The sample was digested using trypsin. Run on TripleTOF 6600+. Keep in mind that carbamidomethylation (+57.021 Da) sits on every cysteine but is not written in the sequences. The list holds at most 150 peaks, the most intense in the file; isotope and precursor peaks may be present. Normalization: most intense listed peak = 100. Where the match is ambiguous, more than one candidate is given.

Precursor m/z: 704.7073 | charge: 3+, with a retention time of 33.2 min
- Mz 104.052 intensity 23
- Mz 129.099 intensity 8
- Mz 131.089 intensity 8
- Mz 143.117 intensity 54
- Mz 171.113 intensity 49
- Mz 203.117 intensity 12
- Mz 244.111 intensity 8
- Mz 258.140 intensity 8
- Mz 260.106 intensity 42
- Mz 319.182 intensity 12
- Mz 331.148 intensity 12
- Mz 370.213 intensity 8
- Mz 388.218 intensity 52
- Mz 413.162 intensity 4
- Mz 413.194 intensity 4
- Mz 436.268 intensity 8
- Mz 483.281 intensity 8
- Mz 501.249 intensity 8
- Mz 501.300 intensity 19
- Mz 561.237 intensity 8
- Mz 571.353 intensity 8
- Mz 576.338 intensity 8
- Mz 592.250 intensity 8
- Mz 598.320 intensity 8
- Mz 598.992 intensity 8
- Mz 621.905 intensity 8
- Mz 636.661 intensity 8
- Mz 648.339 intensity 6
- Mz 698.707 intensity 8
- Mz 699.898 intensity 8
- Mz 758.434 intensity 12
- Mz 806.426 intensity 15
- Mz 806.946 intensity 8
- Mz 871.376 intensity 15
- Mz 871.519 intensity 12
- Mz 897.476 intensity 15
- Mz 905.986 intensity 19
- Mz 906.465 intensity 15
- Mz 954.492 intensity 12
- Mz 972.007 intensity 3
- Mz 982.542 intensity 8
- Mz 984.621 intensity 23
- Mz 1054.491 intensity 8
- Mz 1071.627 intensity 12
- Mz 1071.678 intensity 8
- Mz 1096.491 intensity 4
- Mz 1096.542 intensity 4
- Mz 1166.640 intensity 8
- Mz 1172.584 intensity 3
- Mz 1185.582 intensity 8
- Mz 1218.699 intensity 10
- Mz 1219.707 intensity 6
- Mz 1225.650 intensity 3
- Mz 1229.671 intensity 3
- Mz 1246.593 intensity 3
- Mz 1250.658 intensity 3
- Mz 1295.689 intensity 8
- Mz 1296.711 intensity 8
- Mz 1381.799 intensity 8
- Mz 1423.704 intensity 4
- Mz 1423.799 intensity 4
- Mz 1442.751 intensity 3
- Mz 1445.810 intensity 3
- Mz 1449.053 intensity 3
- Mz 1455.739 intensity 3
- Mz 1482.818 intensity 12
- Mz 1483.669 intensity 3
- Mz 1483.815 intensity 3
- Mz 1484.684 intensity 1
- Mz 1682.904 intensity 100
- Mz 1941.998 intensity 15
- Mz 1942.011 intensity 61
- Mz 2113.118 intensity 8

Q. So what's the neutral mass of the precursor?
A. Result 2111.100 Da; calc: (m/z − 1.00728) × 3.

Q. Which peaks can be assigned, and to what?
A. 388.218 y4 | 501.300 y5 | 758.434 y7 | 871.519 y8 | 436.268 y8(2+) | 984.621 y9 | 1071.627 y10 | 1218.699 y11 | 1381.799 y12 | 1482.818 y13 | 806.426 y14(2+) | 1682.904 y15 | 905.986 y16(2+) | 1941.998 y17 | 171.113 b2 | 501.249 b5 | 370.213 y4-H2O | 897.476 y16-NH3(2+) | 413.194 b4-NH3 | 143.117 a2 | 698.707 parent-H2O(3+) | 260.106 int MQ | 104.052 Imm-M | 1219.707 y11 M+1 | 1483.815 y13 M+1

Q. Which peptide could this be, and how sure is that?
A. AVMQAETYFSLLEKIPGSK (confidence 99%)